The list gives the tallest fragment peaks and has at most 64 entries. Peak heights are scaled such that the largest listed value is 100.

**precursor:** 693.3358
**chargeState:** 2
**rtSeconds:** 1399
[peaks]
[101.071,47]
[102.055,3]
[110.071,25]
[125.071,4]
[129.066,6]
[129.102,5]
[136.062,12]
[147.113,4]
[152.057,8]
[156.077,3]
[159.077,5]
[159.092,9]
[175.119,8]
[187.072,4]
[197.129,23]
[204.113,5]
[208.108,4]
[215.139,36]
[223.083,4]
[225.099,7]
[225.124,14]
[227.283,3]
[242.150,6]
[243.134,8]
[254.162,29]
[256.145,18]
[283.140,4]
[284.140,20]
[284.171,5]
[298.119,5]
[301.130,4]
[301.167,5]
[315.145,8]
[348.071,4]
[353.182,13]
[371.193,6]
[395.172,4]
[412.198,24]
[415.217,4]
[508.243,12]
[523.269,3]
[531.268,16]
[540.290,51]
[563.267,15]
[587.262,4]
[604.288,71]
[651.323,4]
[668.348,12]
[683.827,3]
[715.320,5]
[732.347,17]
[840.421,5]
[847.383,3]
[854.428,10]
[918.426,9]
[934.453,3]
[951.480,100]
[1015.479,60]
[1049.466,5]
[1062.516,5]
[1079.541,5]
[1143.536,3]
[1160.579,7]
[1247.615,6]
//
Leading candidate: EIQPWQPGQM[Oxidation]R
ID confidence: very high, 98%
Alternative assignments: none in contention
Mods: oxidation on M10 | Monoisotopic mass: 1384.6558 Da | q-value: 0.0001 | Order not shown by the fragments: E1-I2, P7-M10
Identified fragments: 101.07 = imm(Q); 102.06 = a1+; 159.09 = imm(W); 175.12 = y1+; 215.14 = a2+; 225.12 = b2-H2O+; 243.13 = b2+; 283.14 = internal QPG; 353.18 = b3-H2O+; 371.19 = b3+; 412.20 = internal QPW; 508.24 = y8++; 540.29 = y5-CH4SO+; 587.26 = y5-NH3+; 604.29 = y5+; 668.35 = y6-CH4SO+; 715.32 = y6-NH3+; 732.35 = y6+; 854.43 = y7-CH4SO+; 918.43 = y7+; 951.48 = y8-CH4SO+; 1015.48 = y8+; 1079.54 = y9-CH4SO+; 1143.54 = y9+

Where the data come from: The protein sample was treated with trypsin for digestion. Precursors were fragmented using HCD.